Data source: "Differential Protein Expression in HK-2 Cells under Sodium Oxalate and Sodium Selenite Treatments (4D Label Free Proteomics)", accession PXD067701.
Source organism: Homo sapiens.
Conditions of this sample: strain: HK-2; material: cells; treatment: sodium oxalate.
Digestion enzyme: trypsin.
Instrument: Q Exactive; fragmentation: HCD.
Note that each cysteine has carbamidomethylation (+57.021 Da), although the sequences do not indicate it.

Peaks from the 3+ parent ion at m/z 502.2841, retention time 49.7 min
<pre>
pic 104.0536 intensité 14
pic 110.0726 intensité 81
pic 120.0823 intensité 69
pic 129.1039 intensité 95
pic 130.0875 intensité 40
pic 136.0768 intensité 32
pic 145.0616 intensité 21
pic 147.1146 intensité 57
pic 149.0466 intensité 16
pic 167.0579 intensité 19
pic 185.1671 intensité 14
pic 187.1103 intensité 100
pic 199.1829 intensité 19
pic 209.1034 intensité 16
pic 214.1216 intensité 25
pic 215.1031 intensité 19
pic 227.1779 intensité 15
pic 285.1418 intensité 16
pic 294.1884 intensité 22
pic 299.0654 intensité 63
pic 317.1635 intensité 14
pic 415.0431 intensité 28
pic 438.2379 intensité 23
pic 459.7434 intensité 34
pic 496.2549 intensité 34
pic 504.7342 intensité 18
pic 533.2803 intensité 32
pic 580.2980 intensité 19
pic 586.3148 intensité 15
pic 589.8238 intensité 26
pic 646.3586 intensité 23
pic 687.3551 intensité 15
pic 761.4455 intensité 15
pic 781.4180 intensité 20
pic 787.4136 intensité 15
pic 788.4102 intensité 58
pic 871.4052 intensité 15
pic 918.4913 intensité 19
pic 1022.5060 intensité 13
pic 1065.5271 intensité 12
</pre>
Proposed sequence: GGVILFHETLYQK
Confidence: confident
Other contenders: none found
Theoretical neutral mass: 1503.8086 Da; Error: +14.5 ppm; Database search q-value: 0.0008; Peptide ends: one end was not made by the enzyme
What each peak is: 129.1039 y(1)-18 | 110.0726 immonium H | 120.0823 immonium F | 147.1146 y(1) | 130.0875 y(1)-17 | 459.7434 y(7)^2 | 136.0768 immonium Y | 533.2803 y(8)^2 | 589.8238 y(9)^2 | 214.1216 b(3) | 646.3586 y(10)^2 | 438.2379 y(3) | 781.4180 y(6) | 918.4913 y(7) | 1065.5271 y(8)